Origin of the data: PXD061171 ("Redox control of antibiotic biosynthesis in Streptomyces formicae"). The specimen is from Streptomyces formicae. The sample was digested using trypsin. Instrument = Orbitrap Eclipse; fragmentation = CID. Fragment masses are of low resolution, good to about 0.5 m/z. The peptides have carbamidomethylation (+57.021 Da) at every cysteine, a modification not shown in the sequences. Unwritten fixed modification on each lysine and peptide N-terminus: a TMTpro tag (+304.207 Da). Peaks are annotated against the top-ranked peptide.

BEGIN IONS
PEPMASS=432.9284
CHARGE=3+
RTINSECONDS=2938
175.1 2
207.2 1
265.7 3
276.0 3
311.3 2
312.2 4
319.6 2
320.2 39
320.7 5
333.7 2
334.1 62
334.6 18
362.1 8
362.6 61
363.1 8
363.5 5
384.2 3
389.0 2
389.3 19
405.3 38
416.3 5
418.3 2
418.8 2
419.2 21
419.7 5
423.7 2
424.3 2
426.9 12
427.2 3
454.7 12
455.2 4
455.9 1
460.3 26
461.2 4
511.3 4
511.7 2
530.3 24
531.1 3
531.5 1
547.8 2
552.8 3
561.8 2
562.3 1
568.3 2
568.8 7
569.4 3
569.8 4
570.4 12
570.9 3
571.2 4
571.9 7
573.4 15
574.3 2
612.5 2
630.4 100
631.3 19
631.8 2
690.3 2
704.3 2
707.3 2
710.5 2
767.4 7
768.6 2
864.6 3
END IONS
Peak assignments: y1 +R = 175.1; y3 +LT = 389.3; y4 +A = 460.3; y5 +L = 573.4; y6 +G = 630.4; y7 +H = 767.4; y7(2+) = 384.2; y8 +P = 864.6; b3 +GAP = 530.3; b4(2+) +H = 334.6; b5(2+) +G = 362.6; b6(2+) +L = 419.2; b7(2+) +A = 454.7; b8(2+) +L = 511.3; b9(2+) +T = 561.8; b9-H2O(2+) = 552.8; a2 = 405.3; prec-H2O(3+) = 426.9; y4+i = 461.2; y5+i = 574.3; y6+i = 631.3; y7+i = 768.6
Sequences that fit:
* GAPHGLALTR - 0.99
Modifications: only the fixed ones
Elemental formula: C51[13C]7H98N16[15N]2O15
Error: -0.1 ppm
Bonds covered: 8 of 9
Order not fixed by the main ion series: G1-A2